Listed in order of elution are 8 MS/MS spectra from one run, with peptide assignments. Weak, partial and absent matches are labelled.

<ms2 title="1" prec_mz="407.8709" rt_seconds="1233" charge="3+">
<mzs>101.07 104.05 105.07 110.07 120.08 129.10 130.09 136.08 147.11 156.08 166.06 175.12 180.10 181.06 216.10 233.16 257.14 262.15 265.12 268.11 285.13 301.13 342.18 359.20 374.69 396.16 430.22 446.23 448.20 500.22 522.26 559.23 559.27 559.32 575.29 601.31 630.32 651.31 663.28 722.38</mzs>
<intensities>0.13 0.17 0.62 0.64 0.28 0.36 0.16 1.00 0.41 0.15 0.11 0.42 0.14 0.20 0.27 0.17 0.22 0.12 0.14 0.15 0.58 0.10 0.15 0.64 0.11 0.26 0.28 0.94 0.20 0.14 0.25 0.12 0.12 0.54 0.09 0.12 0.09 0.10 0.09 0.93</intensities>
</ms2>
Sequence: SQFHYISPSR 99%
Chemical formula: C55H80N16O16
Explained intensity: 68%
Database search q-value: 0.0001
Observed mass: 1220.591 Da
Matched peaks:
- 101.07: imm Q
- 110.07: imm H
- 120.08: imm F
- 136.08: imm Y
- 175.12: y1
- 180.10: y3++
- 216.10: b2
- 257.14: int(FH-CO)
- 262.15: y2
- 285.13: int(FH)
- 301.13: int(HY)
- 342.18: y3-NH3
- 359.20: y3
- 430.22: y7++
- 446.23: y4
- 448.20: int(FHY)
- 500.22: b4
- 559.27: y9-NH3++
- 559.32: y5
- 663.28: b5
- 722.38: y6

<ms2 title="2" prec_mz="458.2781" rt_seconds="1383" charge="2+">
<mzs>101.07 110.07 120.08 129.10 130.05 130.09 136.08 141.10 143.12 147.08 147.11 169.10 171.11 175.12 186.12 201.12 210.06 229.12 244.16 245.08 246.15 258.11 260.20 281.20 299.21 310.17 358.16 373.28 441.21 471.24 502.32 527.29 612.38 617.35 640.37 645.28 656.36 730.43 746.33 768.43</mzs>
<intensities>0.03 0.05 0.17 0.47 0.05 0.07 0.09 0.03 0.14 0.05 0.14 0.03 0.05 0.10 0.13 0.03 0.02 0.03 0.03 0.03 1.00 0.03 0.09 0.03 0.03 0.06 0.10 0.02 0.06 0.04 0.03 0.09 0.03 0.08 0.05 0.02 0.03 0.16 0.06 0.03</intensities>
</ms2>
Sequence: AVKDELLK 90%
Chemical formula: C41H74N10O13
Explained intensity: 31%
Observed mass: 914.542 Da
Matched peaks:
- 129.10: y1-H2O
- 130.09: y1-NH3
- 143.12: a2
- 147.11: y1
- 171.11: b2
- 260.20: y2
- 281.20: b3-H2O
- 299.21: b3
- 373.28: y3
- 502.32: y4
- 617.35: y5
- 656.36: b6

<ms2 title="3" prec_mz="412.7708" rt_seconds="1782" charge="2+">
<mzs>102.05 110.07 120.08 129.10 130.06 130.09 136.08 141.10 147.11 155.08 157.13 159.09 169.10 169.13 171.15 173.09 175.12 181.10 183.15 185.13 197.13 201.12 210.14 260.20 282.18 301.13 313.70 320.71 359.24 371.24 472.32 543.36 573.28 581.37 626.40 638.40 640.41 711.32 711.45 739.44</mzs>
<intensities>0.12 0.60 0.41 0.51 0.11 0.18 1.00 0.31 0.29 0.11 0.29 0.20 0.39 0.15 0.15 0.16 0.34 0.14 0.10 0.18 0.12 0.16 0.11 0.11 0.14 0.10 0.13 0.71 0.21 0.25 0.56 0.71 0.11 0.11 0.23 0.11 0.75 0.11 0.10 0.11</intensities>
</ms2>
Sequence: IAPALIAR 99%
Chemical formula: C38H69N11O9
Explained intensity: 37%
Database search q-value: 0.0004
Protein match: Cullin-associated NEDD8-dissociated protein 1-like isoform X1 (LOC116298808, A0A6P8I7D8)
Observed mass: 823.527 Da
Matched peaks:
- 157.13: a2
- 175.12: y1
- 185.13: b2
- 282.18: b3
- 320.71: y6++
- 359.24: y3
- 472.32: y4
- 543.36: y5
- 640.41: y6
- 711.45: y7

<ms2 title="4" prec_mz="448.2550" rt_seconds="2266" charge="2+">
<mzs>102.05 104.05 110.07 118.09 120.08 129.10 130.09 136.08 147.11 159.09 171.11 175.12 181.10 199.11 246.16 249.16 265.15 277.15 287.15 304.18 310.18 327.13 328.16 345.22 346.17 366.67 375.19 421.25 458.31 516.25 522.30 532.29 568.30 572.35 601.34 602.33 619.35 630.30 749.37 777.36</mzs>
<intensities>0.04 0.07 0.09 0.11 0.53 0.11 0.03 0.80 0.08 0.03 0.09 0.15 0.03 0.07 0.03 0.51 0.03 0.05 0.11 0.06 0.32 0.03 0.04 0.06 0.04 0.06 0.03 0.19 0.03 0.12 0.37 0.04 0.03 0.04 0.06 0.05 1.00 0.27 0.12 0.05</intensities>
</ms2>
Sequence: LYPTFVR 95%
Chemical formula: C44H66N10O10
Explained intensity: 72%
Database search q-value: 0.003
Observed mass: 894.495 Da
Matched peaks:
- 120.08: imm F
- 136.08: imm Y
- 171.11: int(PT-CO)
- 175.12: y1
- 181.10: int(PT-H2O)
- 199.11: int(PT)
- 249.16: a2
- 277.15: b2
- 310.18: y5++
- 328.16: int(PTF-H2O)
- 346.17: int(PTF)
- 421.25: y3
- 522.30: y4
- 601.34: y5-H2O
- 602.33: y5-NH3
- 619.35: y5

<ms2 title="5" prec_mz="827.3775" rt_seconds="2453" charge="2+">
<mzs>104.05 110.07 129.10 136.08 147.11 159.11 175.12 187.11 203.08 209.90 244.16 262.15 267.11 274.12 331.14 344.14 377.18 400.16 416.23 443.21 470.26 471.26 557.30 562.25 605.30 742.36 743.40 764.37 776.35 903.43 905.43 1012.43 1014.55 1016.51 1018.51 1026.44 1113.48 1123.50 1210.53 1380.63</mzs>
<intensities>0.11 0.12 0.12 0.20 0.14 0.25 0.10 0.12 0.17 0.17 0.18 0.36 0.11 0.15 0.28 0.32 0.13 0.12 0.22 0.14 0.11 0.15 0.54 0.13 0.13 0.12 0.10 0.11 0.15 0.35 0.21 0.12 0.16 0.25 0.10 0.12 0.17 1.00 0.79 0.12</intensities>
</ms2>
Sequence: SVDGYNIYHWGQSK 85%
Chemical formula: C75H104N20O23
Explained intensity: 18%
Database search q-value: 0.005
Protein match: Fibronectin type III domain-containing protein-like (LOC116286544, A0A6P8GZP3)
Observed mass: 1652.740 Da
Matched peaks:
- 110.07: imm H
- 129.10: y1-H2O
- 136.08: imm Y
- 147.11: y1
- 159.11: a2
- 187.11: b2
- 605.30: y5
- 742.36: y6
- 905.43: y7
- 1018.51: y8

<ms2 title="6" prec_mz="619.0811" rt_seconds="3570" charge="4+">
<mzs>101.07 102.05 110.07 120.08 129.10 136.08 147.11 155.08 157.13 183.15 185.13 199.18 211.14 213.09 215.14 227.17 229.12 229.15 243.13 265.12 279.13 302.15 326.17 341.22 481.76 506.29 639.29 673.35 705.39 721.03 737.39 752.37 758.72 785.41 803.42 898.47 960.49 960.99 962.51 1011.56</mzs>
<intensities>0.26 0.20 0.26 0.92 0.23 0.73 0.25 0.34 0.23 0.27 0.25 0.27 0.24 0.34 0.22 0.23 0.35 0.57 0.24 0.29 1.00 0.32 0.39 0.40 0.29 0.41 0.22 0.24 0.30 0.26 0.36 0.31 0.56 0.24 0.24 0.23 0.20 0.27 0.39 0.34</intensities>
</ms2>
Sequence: no peptide assigned
Observed mass: 2472.295 Da

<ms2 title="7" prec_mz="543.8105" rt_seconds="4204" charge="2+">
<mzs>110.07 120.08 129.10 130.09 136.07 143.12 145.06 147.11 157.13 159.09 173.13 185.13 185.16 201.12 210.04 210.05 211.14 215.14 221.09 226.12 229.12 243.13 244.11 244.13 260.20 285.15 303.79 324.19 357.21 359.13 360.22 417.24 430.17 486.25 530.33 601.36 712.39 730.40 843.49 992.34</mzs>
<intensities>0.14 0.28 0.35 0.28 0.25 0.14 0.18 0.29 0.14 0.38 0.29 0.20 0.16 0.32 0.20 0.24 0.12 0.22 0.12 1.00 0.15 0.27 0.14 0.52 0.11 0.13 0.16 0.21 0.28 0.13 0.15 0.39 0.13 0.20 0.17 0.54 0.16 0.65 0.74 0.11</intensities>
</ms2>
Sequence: (+43.01)-TVLEALGNVK 90%
Chemical formula: C47H83N13O16
Explained intensity: 64%
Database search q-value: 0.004
Observed mass: 1085.606 Da
Matched peaks:
- 129.10: y1-H2O
- 130.09: y1-NH3
- 145.06: b1
- 147.11: y1
- 157.13: int(AL-CO)
- 185.13: int(AL)
- 215.14: int(LE-CO)
- 226.12: b2-H2O
- 243.13: int(LE)
- 244.13: b2
- 285.15: int(LGN)
- 357.21: b3
- 360.22: y3
- 417.24: y4
- 486.25: b4
- 530.33: y5
- 601.36: y6
- 712.39: y7-H2O
- 730.40: y7
- 843.49: y8

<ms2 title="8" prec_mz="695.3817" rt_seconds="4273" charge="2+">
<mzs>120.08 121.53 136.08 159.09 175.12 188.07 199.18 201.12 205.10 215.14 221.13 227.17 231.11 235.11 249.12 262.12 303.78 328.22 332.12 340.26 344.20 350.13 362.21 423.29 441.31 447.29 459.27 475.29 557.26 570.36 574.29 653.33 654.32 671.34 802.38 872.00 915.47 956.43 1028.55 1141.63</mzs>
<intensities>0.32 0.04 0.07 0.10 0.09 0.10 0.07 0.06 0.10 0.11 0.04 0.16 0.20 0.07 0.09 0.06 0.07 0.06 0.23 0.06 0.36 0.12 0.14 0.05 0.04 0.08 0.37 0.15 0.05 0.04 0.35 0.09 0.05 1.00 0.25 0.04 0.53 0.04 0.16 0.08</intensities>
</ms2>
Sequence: FTLLLMPN(+0.98)GNIR 98%
Chemical formula: C63H104N16O17S
Explained intensity: 80%
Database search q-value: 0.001
Protein match: Proliferation-associated protein 2G4-like (LOC116288113, A0A6P8HDR9)
Observed mass: 1388.749 Da
Matched peaks:
- 120.08: imm F
- 175.12: y1
- 199.18: int(LL-CO)
- 215.14: int(TL)
- 221.13: a2
- 227.17: int(LL)
- 231.11: b2-H2O
- 249.12: b2
- 328.22: int(TLL)
- 340.26: int(LLL)
- 344.20: b3-H2O
- 362.21: b3
- 441.31: int(TLLL)
- 447.29: a4
- 459.27: y4
- 475.29: b4
- 557.26: y5-NH3
- 570.36: b5-H2O
- 574.29: y5
- 654.32: y6-NH3
- 671.34: y6
- 802.38: y7
- 915.47: y8
- 1028.55: y9
- 1141.63: y10

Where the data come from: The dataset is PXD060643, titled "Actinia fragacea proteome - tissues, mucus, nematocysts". The specimen is from Actinia fragacea. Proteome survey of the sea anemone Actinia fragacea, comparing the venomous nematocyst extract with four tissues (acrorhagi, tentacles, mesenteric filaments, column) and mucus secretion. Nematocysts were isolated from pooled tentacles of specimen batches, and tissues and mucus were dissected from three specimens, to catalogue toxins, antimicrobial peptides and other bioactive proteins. The sample: extract: SDT buffer protein extract, trypsin digest. The protease used was trypsin. These are HCD spectra acquired on Q Exactive HF.